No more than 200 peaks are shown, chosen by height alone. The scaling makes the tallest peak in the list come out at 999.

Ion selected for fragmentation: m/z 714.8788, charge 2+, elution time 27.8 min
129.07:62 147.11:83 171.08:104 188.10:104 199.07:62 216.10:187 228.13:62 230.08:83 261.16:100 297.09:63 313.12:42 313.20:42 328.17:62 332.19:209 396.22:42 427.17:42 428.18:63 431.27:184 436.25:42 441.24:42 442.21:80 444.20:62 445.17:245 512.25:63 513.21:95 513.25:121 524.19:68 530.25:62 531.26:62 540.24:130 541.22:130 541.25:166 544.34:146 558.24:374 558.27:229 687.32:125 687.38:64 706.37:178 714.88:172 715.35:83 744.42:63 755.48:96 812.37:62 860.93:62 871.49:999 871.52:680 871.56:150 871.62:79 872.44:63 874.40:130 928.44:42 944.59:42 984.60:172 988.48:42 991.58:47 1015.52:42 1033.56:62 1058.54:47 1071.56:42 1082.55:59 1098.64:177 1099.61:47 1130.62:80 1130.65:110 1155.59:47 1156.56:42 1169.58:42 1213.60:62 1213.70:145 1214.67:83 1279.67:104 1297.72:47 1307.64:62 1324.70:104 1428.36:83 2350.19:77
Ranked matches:
1) NTDNLPMVLVANK [0.99]
Mods: none; Calculated mass: 1427.7442 Da; Explained intensity: 41%; Bonds covered: 9 of 12; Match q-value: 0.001; Observed mass: 1427.743 Da; Order taken from the database: N1-T2, P6-V8
Peak annotations:
- 147.11: y1
- 188.10: a2
- 199.07: b2-NH3
- 216.10: b2
- 261.16: y2
- 313.12: b3-H2O
- 332.19: y3
- 427.17: b4-H2O
- 431.27: y4
- 436.25: y8++
- 445.17: b4
- 540.24: b5-H2O
- 541.22: b5-NH3
- 544.34: y5
- 558.27: b5
- 706.37: prec-NH3++
- 714.88: prec++
- 871.52: y8
- 984.60: y9
- 1098.64: y10
- 1213.70: y11
- 1297.72: y12-NH3

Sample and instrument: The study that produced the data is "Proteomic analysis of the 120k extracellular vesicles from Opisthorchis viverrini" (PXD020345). The sample derives from Opisthorchis viverrini. Conditions of this sample: material: 120k extracellular vesicles from adult worm excretory/secretory products; medium: RPMI 1640 with 1% glucose; extract: intravesicular cargo proteins (sonication release); fraction: gel slice 5. Proteolysis was carried out with trypsin. The mass spectrometer used for acquisition was TripleTOF 6600.